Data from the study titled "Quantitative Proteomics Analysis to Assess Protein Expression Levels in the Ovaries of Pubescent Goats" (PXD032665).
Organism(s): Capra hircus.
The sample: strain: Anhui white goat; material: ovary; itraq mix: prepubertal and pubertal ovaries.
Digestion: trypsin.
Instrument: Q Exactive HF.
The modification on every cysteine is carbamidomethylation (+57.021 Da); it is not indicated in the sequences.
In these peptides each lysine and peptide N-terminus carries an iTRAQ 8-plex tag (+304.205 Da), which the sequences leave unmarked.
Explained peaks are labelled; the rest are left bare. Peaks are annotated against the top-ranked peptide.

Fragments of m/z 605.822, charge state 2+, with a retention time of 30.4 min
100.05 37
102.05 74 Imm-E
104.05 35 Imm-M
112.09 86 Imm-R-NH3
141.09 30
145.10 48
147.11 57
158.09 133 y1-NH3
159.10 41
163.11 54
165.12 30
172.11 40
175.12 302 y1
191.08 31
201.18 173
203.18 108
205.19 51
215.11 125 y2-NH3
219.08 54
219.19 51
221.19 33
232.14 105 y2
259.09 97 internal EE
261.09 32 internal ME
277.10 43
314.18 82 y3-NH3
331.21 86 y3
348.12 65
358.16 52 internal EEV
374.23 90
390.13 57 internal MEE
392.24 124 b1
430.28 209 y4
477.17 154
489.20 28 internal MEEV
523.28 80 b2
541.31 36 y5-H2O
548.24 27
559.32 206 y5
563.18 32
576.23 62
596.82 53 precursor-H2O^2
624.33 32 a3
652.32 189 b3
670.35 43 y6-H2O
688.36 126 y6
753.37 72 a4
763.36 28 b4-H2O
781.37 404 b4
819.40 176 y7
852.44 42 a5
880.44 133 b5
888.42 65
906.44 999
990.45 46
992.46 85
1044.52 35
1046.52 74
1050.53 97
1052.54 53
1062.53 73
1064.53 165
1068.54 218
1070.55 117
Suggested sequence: SMEEVVGR
How sure: near certain, 99%
Modified residues: only the fixed ones
Matched intensity: 49%
Bonds covered: 7 of 7
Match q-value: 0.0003
Source protein: aldehyde dehydrogenase (NAD(+)) (ALDH2, A0A8C2RNY7)
Species: Capra hircus
Neutral mass: 1209.629 Da
Order taken from the database: none